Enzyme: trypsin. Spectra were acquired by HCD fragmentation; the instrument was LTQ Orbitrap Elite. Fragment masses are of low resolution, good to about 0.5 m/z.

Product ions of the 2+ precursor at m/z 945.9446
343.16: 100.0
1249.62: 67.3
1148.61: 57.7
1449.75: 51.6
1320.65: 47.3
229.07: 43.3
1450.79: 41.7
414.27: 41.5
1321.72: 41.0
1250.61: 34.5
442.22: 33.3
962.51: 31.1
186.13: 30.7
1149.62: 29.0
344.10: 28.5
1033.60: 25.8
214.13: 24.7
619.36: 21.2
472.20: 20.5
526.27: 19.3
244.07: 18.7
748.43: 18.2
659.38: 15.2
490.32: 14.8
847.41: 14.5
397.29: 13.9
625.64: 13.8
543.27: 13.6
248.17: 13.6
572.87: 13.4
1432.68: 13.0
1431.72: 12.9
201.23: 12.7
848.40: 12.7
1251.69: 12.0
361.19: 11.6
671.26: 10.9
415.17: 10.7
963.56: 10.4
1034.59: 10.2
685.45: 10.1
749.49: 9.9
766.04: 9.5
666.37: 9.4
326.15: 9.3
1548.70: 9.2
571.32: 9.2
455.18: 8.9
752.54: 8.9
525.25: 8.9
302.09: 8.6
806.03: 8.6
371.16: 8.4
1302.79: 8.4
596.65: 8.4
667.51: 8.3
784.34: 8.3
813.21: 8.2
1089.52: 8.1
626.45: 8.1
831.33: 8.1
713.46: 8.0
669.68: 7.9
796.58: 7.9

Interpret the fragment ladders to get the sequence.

Precursor record: m/z 945.9446 | charge 2+ | neutral mass 1889.875 Da.

Starting from water plus a proton (19.018), the y series reads from the C-terminus:
y2 248.17: +229.15 = a gap that could be D + N, or K/Q + T
y3 361.19: +113.02 = L/I
y4 490.32: +129.13 = E
y5 619.36: +129.04 = E
y6 748.43: +129.07 = E
y7 847.41: +98.98 = V
y8 962.51: +115.10 = D
y9 1033.60: +71.09 = A
y10 1148.61: +115.01 = D
y11 1249.62: +101.01 = T
y12 1320.65: +71.03 = A
y13 1449.75: +129.10 = E
y14 1548.70: +98.95 = V
MH+ - last y ion: 342.18 = a gap that could be R + W

Starting from a proton (1.007), the b series reads from the N-terminus:
b2 229.07: +228.06 = a gap that could be D + L/I, or E + V, or M + P, or N + N
b3 343.16: +114.09 = N
b4 442.22: +99.06 = V
b5 571.32: +129.10 = E

Putting the steps together: <gap 228.06>NVEATDADVEEEL<gap 229.15>. This is not a full sequence. Any L could be I.

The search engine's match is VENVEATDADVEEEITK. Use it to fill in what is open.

VE accounts for the 228.06 gap (calc. 228.111).
TK accounts for the 229.15 gap (calc. 229.143).
Calculated mass 1889.874 Da; observed 1889.875 Da.

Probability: 99%
Fragment matches: 343.16 b3, 1249.62 y11, 1148.61 y10, 1449.75 y13, 1320.65 y12, 229.07 b2, 1450.79 y13 13C, 414.27 a4, 1321.72 y12 13C, 1250.61 y11 13C, 442.22 b4, 962.51 y8, 1149.62 y10 13C, 1033.60 y9, 619.36 y5, 748.43 y6, 490.32 y4, 847.41 y7, 543.27 a5, 248.17 y2, 1432.68 y13-NH3, 1431.72 y13-H2O, 201.23 a2, 361.19 y3, 963.56 y8 13C, 1034.59 y9 13C, 749.49 y6 13C, 326.15 b3-NH3, 1548.70 y14, 571.32 b5